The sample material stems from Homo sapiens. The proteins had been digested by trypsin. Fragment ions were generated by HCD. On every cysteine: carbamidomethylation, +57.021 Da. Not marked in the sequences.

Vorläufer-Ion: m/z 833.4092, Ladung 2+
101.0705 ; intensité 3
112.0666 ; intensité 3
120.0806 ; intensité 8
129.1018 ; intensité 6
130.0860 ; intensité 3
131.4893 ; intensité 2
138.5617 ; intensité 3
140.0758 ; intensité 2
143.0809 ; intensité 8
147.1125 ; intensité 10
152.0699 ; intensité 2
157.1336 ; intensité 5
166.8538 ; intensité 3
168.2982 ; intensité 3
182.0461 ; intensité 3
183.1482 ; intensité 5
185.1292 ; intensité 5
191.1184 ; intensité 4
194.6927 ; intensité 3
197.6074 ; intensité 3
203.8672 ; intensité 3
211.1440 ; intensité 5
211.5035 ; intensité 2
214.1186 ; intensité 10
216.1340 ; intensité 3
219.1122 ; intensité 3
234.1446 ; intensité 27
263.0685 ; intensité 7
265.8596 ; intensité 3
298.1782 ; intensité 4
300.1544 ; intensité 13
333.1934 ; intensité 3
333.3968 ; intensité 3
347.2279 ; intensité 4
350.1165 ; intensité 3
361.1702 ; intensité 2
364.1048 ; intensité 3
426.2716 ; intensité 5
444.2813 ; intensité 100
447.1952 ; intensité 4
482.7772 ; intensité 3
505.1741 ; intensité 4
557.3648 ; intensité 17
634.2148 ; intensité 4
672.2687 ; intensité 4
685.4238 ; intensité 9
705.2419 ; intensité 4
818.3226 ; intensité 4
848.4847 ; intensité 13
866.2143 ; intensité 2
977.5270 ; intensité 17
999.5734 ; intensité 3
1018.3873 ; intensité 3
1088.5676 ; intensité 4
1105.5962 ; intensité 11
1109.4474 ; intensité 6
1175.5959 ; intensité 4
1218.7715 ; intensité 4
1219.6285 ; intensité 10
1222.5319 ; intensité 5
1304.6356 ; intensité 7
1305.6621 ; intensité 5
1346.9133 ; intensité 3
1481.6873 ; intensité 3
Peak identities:
147.1125: y1 +K
234.1446: y2 +S
347.2279: y3 +L
444.2813: y4 +P
557.3648: y5 +L
685.4238: y6 +Q
848.4847: y7 +Y
977.5270: y8 +E
1105.5962: y9 +Q
1219.6285: y10 +N
1481.6873: y12 +DM[Oxidation]
185.1292: b2 +LA
300.1544: b3 +D
447.1952: b4 +M[Oxidation]
818.3226: b7 +NQE
1109.4474: b9 +YQ
1222.5319: b10 +L
129.1018: y1-H2O
130.0860: y1-NH3
216.1340: y2-H2O
426.2716: y4-H2O
1088.5676: y9-NH3
672.2687: b6-NH3
157.1336: a2
183.1482: internal LP-CO
211.1440: internal LP
263.0685: internal DM[Oxidation]
101.0705: immonium Q
Call: LADM[Oxidation]NQEYQLPLSK
Estimated confidence: 99%
Not ruled out: none
Elemental formula: C72H116N18O25S; Calculated monoisotopic mass: 1664.8080 Da; Precursor error: -2.5 ppm; Intensity explained: 70%; Bonds covered: 12 of 13